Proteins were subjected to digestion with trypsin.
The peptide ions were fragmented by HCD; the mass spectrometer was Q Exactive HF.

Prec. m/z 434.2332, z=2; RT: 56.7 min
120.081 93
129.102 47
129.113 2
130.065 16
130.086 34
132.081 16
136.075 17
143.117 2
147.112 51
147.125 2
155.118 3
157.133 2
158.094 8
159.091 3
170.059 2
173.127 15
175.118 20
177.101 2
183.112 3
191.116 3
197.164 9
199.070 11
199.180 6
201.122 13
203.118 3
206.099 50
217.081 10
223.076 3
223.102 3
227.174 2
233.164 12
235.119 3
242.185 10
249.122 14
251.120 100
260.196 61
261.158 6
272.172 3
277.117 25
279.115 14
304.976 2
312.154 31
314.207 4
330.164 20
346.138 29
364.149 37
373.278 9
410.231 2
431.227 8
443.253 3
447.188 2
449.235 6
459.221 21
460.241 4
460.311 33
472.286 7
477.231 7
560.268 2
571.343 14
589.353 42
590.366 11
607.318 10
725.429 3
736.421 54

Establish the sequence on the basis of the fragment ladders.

The precursor appears at m/z 434.2332 with charge 2+; its neutral mass is 866.452 Da.

Take water plus a proton (19.018) as the start and read the y series from the C-terminus:
y1 147.112: +128.094 = K
y2 260.196: +113.084 = L/I
y3 373.278: +113.082 = L/I
y4 460.311: +87.033 = S
y5 589.353: +129.042 = E
y6 736.421: +147.068 = F
End of the y ladder to MH+: 131.04 = M

This spectrum was matched to MFESILK, which has a computed mass of 866.457 Da. These steps cannot tell L from I.

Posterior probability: 0.99
Fragment ions: 147.112 = y1, 260.196 = y2, 373.278 = y3, 460.311 = y4, 589.353 = y5, 736.421 = y6, 279.115 = b2, 129.102 = y1-H2O, 130.086 = y1-NH3, 242.185 = y2-H2O, 571.343 = y5-H2O, 251.120 = a2, 173.127 = internal SI-CO, 183.112 = internal SI-H2O, 199.070 = internal ES-H2O, 199.180 = internal IL-CO, 201.122 = internal SI, 217.081 = internal ES, 227.174 = internal IL, 249.122 = internal FE-CO, 277.117 = internal FE, 312.154 = internal ESI-H2O, 314.207 = internal SIL, 330.164 = internal ESI, 346.138 = internal FES-H2O, 364.149 = internal FES, 477.231 = internal FESI, 120.081 = F immonium